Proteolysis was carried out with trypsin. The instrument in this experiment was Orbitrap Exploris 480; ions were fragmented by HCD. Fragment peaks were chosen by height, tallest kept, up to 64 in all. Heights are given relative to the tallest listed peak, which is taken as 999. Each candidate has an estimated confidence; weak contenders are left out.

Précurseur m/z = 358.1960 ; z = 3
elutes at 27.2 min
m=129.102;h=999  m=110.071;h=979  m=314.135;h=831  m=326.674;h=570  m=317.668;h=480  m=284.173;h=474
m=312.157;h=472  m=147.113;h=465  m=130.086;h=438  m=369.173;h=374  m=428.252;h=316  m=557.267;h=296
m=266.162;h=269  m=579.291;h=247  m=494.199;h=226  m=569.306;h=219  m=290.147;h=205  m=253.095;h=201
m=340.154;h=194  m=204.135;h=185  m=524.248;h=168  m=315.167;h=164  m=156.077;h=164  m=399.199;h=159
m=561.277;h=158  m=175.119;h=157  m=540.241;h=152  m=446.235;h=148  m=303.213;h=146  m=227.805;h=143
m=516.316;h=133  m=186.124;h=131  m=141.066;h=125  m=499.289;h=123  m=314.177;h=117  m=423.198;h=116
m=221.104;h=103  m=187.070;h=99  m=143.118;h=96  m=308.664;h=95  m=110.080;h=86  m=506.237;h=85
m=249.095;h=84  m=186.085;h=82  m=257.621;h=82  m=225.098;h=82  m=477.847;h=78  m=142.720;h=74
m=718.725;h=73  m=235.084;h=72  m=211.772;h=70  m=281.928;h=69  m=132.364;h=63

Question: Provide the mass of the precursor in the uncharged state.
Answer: 1071.566 Da. Working: subtract the proton mass 1.00728 from the m/z, then multiply by 3.

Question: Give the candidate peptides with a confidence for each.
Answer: KIEGAQNQGK
Certainty: firm, 99%

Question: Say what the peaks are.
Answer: y1 147.113 | y2 204.135 | y4 446.235 | b4 428.252 | b5 499.289 | b6²⁺ 314.177 | y1-H2O 129.102 | y1-NH3 130.086 | y2-H2O 186.124 | y3-NH3 315.167 | y5-NH3 557.267

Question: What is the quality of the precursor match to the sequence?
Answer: Expected m/z 358.1964; deviation -1.0 ppm.

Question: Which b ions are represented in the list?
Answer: b4, b5 and b6.